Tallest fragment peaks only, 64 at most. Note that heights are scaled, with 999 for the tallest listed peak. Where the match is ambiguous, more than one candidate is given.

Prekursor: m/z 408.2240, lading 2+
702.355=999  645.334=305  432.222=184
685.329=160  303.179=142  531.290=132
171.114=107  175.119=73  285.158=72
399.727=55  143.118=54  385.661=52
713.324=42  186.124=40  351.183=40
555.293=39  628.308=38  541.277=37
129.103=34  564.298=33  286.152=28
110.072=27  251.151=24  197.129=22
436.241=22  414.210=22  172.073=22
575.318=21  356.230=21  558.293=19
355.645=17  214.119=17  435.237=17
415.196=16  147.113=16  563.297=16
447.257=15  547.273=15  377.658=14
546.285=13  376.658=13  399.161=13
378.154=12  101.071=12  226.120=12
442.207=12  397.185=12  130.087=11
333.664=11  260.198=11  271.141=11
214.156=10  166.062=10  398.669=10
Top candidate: IGNVEQR
Chance of being right: 0.99
PTMs: none | Elemental formula: C33H58N12O12 | Theoretical neutral mass: 814.4297 Da | Error: +4.6 ppm | Share of listed intensity explained: 76% | Bond coverage: 6 of 6 | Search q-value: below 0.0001 | From protein: Chromosome partition protein Smc (SAMN02745219_02459, A0A1M6IZG0) | Precursor neutral mass: 814.433 Da | Order not fixed by the main ion series: none
Annotation: 101.071 is imm(Q), 143.118 is a2, 171.114 is b2, 172.073 is internal GN, 175.119 is y1, 186.124 is internal NV-CO, 214.119 is internal NV, 271.141 is internal GNV, 285.158 is b3, 286.152 is y2-NH3, 303.179 is y2, 414.210 is y3-H2O, 415.196 is y3-NH3, 432.222 is y3, 531.290 is y4, 628.308 is y5-NH3, 645.334 is y5, 685.329 is y6-NH3, 702.355 is y6

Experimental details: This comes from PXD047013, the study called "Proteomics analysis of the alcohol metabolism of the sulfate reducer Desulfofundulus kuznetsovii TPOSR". In terms of species, the sample is from Desulfofundulus sp. TPOSR. Conditions of this sample: strain: TPOSR (DSM 110707); genome: GCF_011393055.1; material: cells; treatment: lactate (20 mM) as electron donor; time: mid-exponential phase. Enzymatic digestion was performed using trypsin. Setup: Orbitrap Exploris 480, HCD.